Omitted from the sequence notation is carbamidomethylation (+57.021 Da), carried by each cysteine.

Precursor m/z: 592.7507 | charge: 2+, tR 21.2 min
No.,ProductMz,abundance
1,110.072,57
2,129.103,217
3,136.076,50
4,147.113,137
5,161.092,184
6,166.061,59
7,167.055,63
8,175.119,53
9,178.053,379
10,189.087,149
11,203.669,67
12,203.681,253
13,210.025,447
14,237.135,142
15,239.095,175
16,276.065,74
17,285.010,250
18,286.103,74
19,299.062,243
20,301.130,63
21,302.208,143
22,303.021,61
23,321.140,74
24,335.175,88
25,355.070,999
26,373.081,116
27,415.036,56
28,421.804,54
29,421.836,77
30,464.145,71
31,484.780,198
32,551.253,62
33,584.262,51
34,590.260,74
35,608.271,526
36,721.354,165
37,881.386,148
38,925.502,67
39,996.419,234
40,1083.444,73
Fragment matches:
y1: 147.113
y3: 335.175
y5: 551.253
y6: 608.271
y7: 721.354
y8: 881.386
y9: 996.419
y10: 1083.444
b2: 189.087
b4: 464.145
y1-H2O: 129.103
y6-H2O: 590.260
b3-H2O: 286.103
a2: 161.092
Peptide call: TSDCIGSEGMK 99%
Elemental formula: C45H77N13O20S2; Error: +1.6 ppm; Matched intensity: 34%; Species: Homo sapiens; Measured neutral mass: 1183.487 Da; Residues whose order the peaks leave open: S7-E8, G9-M10

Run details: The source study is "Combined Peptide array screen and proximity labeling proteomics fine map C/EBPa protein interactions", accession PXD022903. Species sampled: Homo sapiens. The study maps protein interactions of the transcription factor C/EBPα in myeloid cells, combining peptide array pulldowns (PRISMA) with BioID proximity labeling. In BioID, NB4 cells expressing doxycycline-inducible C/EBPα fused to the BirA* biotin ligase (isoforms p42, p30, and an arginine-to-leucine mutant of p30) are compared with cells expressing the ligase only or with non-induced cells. The sample: strain: NB4; material: cells; extract: neutravidin pulldown of biotinylated proteins; method: BioID, label-free DDA, Q Exactive HF-X. Peptides were generated by digestion with trypsin. Peptides were fragmented with HCD.